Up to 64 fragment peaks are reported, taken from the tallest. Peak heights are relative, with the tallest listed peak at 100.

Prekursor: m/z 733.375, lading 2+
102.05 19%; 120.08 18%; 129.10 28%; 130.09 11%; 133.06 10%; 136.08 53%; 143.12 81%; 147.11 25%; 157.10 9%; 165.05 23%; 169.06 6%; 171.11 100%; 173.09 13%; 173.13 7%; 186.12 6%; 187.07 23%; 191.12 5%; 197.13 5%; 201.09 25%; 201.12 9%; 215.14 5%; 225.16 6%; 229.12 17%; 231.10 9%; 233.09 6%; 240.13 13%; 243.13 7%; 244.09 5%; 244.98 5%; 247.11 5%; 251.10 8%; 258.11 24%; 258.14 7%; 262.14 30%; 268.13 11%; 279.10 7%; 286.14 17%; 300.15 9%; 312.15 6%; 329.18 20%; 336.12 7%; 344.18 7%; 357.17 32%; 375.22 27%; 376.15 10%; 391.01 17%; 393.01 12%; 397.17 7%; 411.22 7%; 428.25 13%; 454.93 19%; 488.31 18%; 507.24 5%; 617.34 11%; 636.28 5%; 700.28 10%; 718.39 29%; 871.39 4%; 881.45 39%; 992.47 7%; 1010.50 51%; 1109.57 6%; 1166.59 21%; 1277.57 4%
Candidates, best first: {"VAEGVEYTELIDK": 0.99}
Mods: none | Elemental formula: C65H104N14O24 | Explained intensity: 75% | Cleavages seen: 11 of 12 | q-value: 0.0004 | Protein: Oxysterol-binding protein related protein (DASC09_052910, A0AAV5QTU9) | Position in protein: 948-960 | Residues the ladder does not order: V1-A2
Marked peaks: E immonium = 102.05, y1-H2O = 129.10, y1-NH3 = 130.09, Y immonium = 136.08, a2 = 143.12, y1 = 147.11, int. GV = 157.10, int. EG-H2O = 169.06, b2 = 171.11, int. AE-CO = 173.09, int. EG = 187.07, int. AE = 201.09, int. VE-CO = 201.12, int. EL-CO = 215.14, int. VE = 229.12, int. TE = 231.10, int. EL = 243.13, int. AEG = 258.11, y2 = 262.14, int. EGV-H2O = 268.13, int. EGV = 286.14, b3 = 300.15, a4 = 329.18, int. TEL = 344.18, b4 = 357.17, y3 = 375.22, y4 = 488.31, y5 = 617.34, y6 = 718.39, y7 = 881.45, y8 = 1010.50, y9 = 1109.57, y10 = 1166.59

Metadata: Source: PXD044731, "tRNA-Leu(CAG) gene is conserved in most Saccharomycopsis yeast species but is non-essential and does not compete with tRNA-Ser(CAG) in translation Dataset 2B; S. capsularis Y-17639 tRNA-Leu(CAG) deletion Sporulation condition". The sample material stems from Saccharomycopsis capsularis. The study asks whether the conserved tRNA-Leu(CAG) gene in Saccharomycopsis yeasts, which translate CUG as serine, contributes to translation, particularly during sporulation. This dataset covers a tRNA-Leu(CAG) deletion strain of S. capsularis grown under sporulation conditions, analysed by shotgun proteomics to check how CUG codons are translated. Sample conditions: strain: NRRL Y-17639; genotype: tRNA-Leu(CAG) deletion; material: cells; treatment: sporulation condition; medium: YM agar; time: 24 days at 25 °C. The proteins had been digested by trypsin. Instrument for these spectra: Q Exactive. Where isotope peaks gave a fragment's charge, it was converted to its singly charged m/z.